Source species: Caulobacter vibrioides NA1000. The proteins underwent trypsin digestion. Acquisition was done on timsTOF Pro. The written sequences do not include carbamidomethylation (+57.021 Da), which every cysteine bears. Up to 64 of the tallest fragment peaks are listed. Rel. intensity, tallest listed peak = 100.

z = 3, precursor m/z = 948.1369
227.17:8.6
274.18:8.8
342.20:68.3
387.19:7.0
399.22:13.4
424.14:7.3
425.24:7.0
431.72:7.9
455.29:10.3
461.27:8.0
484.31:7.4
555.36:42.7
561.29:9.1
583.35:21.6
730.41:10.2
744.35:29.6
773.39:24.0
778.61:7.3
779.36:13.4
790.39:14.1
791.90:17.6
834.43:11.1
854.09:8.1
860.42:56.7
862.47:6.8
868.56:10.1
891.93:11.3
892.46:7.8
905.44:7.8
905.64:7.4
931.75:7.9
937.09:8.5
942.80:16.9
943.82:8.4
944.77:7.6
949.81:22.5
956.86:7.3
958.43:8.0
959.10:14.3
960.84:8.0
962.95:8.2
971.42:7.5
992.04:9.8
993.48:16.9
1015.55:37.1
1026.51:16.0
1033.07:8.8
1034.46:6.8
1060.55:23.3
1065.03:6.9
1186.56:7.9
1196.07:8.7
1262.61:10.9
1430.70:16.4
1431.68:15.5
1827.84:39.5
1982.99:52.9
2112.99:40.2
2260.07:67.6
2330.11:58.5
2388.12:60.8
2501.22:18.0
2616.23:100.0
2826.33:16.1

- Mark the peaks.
  y2+ (274.18), y6+ (773.39), y6++ (387.19), y7+ (860.42), y9+ (1060.55), y11+ (1262.61), y13+ (1430.70), y14++ (744.35), y18+ (1827.84), y20+ (2112.99), y21+ (2260.07), y23+ (2388.12), y24+ (2501.22), y25+ (2616.23), b3+ (342.20), b4+ (455.29), b6+ (583.35), b7+ (730.41), b9+ (1015.55), b17++ (834.43), b18++ (891.93), b20+ (1982.99), y18-H2O++ (905.44), b21-H2O++ (1026.51), int. IDLG (399.22)

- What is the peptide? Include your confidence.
  LIDLGAFERPDGAGPASDLSSPTDWVR (99%)

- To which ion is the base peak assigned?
  m/z 2616.23: y25+, the last 25 residues (DLGAFERPDGAGPASDLSSPTDWVR), charge 1+.

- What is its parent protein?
  MerR-family transcriptional regulator (CCNA_01840, A0A0H3C8X6), residues 130 to 156.

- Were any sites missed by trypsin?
  It has none.